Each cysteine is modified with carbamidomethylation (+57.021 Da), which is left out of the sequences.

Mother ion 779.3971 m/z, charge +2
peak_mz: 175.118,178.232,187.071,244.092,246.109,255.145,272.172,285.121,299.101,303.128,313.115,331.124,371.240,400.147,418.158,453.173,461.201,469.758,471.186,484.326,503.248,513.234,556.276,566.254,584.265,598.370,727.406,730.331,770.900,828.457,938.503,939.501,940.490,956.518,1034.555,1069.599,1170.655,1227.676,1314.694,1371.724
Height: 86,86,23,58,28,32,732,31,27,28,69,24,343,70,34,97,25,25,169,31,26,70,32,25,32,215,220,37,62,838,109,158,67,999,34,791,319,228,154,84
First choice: AN[+0.9840]GSGTLQTENIVPR (prob. 0.98)
Modified residues: deamidation on N2; Molecular formula: C64H108N20O25; Monoisotopic mass: 1556.7794 Da; Precursor error: +0.1 ppm; Backbone bonds with an ion: 13 of 14; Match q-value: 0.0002; Observed mass: 1556.780 Da
Peak labels: y1+ at 175.118, b2+ at 187.071, b3+ at 244.092, int SGT at 246.109, y2-NH3+ at 255.145, y2+ at 272.172, a4+ at 303.128, b4-H2O+ at 313.115, b4+ at 331.124, y3+ at 371.240, y8-H2O++ at 469.758, b6-H2O+ at 471.186, y4+ at 484.326, b7-H2O+ at 584.265, y5+ at 598.370, y6+ at 727.406, b8+ at 730.331, y7+ at 828.457, y8-H2O+ at 938.503, y8-NH3+ at 939.501, y8+ at 956.518, y9+ at 1069.599, y10+ at 1170.655, y11+ at 1227.676, y12+ at 1314.694, y13+ at 1371.724

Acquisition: Species in the dataset: Spodoptera frugiperda and Trichoplusia ni. Sample details: strain: High Five; material: cells; extract: tryptic peptides, high pH reversed-phase prefractionated; method: MaxQuant Andromeda peak list, HCD FTMS. Digestion was done with trypsin. The peak lists were processed by MaxQuant, which moves fragments of known charge to their 1+ m/z.